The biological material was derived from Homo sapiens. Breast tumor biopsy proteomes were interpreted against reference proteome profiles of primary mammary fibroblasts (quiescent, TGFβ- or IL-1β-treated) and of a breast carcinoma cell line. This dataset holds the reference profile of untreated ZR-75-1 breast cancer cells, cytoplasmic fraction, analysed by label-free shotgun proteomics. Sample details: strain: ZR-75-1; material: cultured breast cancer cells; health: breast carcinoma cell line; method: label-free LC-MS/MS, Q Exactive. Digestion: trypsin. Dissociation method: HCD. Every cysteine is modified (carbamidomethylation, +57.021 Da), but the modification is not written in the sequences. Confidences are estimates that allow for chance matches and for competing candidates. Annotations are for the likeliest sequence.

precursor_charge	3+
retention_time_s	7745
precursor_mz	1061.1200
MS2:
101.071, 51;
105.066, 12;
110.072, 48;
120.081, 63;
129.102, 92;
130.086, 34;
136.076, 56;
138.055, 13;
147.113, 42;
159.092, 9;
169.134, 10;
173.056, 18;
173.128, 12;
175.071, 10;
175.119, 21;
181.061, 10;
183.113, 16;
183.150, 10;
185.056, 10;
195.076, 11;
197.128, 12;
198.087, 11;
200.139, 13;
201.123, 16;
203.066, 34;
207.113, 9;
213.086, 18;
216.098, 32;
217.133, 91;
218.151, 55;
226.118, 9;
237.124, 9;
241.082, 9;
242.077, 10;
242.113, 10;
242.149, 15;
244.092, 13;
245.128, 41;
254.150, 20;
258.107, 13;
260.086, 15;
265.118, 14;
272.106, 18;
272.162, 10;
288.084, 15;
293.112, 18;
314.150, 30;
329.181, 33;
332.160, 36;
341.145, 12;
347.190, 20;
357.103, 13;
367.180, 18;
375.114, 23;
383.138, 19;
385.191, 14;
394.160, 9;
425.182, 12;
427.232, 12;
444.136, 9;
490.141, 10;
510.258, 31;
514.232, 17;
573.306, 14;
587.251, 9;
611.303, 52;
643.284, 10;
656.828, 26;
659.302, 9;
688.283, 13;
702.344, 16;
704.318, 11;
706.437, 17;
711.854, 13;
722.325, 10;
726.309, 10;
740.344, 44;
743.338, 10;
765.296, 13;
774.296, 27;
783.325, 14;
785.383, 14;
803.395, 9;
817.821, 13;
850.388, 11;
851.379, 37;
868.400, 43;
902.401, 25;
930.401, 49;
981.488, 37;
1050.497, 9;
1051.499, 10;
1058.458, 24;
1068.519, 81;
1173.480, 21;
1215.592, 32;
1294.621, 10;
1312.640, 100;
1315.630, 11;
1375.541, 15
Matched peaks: [(147.113, "y1 +K"), (218.151, "y2 +A"), (347.190, "y3 +E"), (510.258, "y4 +Y"), (611.303, "y5 +T"), (740.344, "y6 +E"), (868.400, "y7 +Q"), (981.488, "y8 +L"), (1068.519, "y9 +S"), (1215.592, "y10 +F"), (1312.640, "y11 +P"), (656.828, "y11^2+"), (850.388, "y15^2+"), (129.102, "y1-18"), (130.086, "y1-17"), (200.139, "y2-18"), (201.123, "y2-17"), (329.181, "y3-18"), (722.325, "y6-18"), (851.379, "y7-17"), (1050.497, "y9-18"), (1051.499, "y9-17"), (1294.621, "y11-18"), (711.854, "y12-18^2+"), (242.077, "int SDG-18"), (260.086, "int SDG"), (288.084, "int DGD"), (314.150, "int PFS-18"), (332.160, "int PFS"), (375.114, "int DSDG"), (394.160, "int ETY"), (573.306, "int PFSLQ"), (702.344, "int PFSLQE"), (101.071, "Imm-Q"), (120.081, "Imm-F"), (136.076, "Imm-Y")]
Putative peptide: [+42.0106]-CKLEEMGFQDSDGDSQPFSLQETYEAK, 0.90
Modifications: acetylation on the N-terminus | Chemical formula: C135H201N33O52S2 | Monoisotopic mass: 3180.3540 Da | Intensity explained: 52% | Cleavages seen: 12 of 26 | Source protein: Septin-8 (SEPTIN8, Q92599) | Position in protein: 303-329 | Precursor neutral mass: 3180.338 Da | Residues whose order the peaks leave open: C1-D12, G13-Q16